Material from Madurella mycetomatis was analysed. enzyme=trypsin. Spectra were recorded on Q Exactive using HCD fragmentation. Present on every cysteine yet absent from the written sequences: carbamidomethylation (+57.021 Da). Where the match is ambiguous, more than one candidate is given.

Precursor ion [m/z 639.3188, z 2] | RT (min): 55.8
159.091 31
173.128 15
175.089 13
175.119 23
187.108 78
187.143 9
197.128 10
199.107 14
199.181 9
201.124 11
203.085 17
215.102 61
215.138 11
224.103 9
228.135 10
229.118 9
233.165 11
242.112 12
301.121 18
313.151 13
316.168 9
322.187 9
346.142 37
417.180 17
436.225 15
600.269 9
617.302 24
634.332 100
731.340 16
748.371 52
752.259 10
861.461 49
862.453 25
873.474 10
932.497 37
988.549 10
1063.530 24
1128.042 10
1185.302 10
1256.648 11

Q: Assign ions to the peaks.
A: 175.119 -> y(1), 322.187 -> y(2), 436.225 -> y(3), 634.332 -> y(5), 748.371 -> y(6), 861.461 -> y(7), 932.497 -> y(8), 1063.530 -> y(9), 215.102 -> b(2), 346.142 -> b(3), 417.180 -> b(4), 617.302 -> y(5)-NH3, 731.340 -> y(6)-NH3, 187.108 -> a(2), 175.089 -> MA-CO internal, 199.107 -> PT internal, 203.085 -> MA internal, 228.135 -> LN internal, 313.151 -> NPT internal, 316.168 -> MAL internal

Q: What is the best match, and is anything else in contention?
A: DVMALNPTNFR - 99%

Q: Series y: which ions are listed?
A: y1, y2, y3, y5, y6, y7, y8 and y9.

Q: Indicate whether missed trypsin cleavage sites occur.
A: Count: 0.